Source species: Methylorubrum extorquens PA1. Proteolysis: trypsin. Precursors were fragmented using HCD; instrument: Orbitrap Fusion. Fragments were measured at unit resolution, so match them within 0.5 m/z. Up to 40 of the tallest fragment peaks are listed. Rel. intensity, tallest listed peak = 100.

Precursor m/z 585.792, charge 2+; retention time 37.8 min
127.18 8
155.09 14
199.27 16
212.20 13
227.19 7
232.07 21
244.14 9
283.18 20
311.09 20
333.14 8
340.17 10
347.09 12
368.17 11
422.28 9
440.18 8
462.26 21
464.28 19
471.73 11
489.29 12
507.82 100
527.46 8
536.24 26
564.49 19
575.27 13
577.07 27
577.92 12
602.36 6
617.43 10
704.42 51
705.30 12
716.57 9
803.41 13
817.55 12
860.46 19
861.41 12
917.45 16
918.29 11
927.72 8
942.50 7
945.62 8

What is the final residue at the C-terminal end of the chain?
R, that is, arginine.

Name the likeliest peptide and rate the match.
VGPGGVEIDDGR (firm, 99%)

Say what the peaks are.
232.07 -> y2+ | 283.18 -> a4+ | 311.09 -> b4+ | 340.17 -> a5+ | 347.09 -> y3+ | 368.17 -> b5+ | 462.26 -> y4+ | 507.82 -> y10++ | 527.46 -> y11-H2O++ | 536.24 -> y11++ | 575.27 -> y5+ | 577.07 -> parent-H2O++ | 704.42 -> y6+ | 705.30 -> y6+ iso1 | 803.41 -> y7+ | 860.46 -> y8+ | 861.41 -> y8+ iso1 | 917.45 -> y9+ | 918.29 -> y9+ iso1

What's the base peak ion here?
What appears at m/z 507.82 is y10++, namely the last 10 residues (PGGVEIDDGR), charge 2+.

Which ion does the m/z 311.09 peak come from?
m/z 311.09 is identified as b4+, representing the first 4 residues (VGPG), charge 1+.

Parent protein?
Uncharacterized protein (BK022_09030, A0A1S1P5I4), residues 28 to 39.

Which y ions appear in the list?
y2, y3, y4, y5, y6, y7, y8, y9, y10 and y11.